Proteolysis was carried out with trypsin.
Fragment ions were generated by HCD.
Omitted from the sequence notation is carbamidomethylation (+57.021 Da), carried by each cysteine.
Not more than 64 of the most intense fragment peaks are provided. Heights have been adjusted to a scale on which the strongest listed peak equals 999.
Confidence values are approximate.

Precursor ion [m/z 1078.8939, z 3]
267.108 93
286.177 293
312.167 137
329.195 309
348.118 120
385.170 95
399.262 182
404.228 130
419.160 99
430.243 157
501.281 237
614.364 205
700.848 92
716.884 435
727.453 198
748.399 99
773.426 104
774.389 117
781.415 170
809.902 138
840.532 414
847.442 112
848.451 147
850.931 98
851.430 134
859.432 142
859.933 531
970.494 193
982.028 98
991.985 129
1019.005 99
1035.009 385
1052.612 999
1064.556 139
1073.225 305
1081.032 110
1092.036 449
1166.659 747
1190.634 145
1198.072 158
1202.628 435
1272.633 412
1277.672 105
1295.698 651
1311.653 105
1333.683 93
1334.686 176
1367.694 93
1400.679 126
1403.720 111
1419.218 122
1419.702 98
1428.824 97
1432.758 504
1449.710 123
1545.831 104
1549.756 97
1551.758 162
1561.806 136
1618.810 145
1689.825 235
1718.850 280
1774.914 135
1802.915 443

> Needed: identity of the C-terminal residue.
Arginine, symbol R.

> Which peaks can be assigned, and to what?
- y3, 329.195
- y4, 430.243
- y5, 501.281
- y6, 614.364
- y7, 727.453
- y8, 840.532
- y10, 1052.612
- y11, 1166.659
- y12, 1295.698
- y13, 1432.758
- y13^2+, 716.884
- y14, 1545.831
- y14^2+, 773.426
- y18^2+, 982.028
- b3, 286.177
- b4, 399.262
- b12, 1272.633
- b13, 1400.679
- b13^2+, 700.848
- b14^2+, 774.389
- b15, 1618.810
- b15^2+, 809.902
- b16, 1689.825
- b17, 1802.915
- b18^2+, 970.494
- b19^2+, 1035.009
- b20^2+, 1092.036
- b22^2+, 1198.072
- b25^2+, 1367.694
- y3-NH3, 312.167
- a17, 1774.914
- precursor-NH3^3+, 1073.225
- internal-HE, 267.108

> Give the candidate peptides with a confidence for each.
TALILGGDRMEDQFAALHENPDIIIATPGR, 99%